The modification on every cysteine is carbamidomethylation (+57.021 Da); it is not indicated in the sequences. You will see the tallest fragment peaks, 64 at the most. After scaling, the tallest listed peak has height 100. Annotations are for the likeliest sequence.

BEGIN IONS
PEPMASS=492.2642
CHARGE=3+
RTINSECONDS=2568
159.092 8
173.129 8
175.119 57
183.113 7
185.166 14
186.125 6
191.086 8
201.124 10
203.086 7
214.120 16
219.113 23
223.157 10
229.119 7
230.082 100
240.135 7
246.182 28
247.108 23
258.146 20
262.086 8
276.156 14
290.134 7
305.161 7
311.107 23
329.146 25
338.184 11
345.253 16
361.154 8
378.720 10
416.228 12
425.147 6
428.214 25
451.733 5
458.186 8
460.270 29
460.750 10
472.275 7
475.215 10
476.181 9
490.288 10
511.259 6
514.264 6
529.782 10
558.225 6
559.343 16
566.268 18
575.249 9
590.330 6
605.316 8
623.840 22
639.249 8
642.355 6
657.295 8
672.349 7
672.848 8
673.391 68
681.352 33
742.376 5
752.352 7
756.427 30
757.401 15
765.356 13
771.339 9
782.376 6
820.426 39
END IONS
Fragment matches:
276.156 → y2 +EK
490.288 → y4 +TI
605.316 → y5 +D
623.840 → y10 2+
416.228 → y10 3+
681.352 → y11 2+ +D
229.119 → b2 +LD
742.376 → b6
258.146 → y2-H2O
472.275 → y4-H2O
672.349 → y11-H2O 2+
201.124 → a2
672.848 → y11-H2O 2+ 13C
Top hit: LDLREDKDTIEK [99%]
PTMs: none
Elemental formula: C62H107N17O24
Monoisotopic mass: 1473.7675 Da
Precursor mass error: +2.2 ppm
Explained intensity: 17%
Protein: Ras-related protein Rac1 (A0A8R1WRD4)
Observed mass: 1473.771 Da
Stretches of unproven order: L3-D6, T9-I10, E11-K12
Probably mixed in: YM[Oxidation]NVDVVK [z=2] - y2 246.182, b2 311.107, y3 345.253, b3 425.147, b5 639.249, y6 673.391, y7 820.426

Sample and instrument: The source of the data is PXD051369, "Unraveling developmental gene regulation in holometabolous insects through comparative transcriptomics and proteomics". Origin (species): Bombyx mori. Sample conditions: material: whole animal; time: pupa, day 3 post-pupation; stage: pupa. Proteins were proteolysed with trypsin. Recorded with HCD fragmentation (instrument: Orbitrap Exploris 480).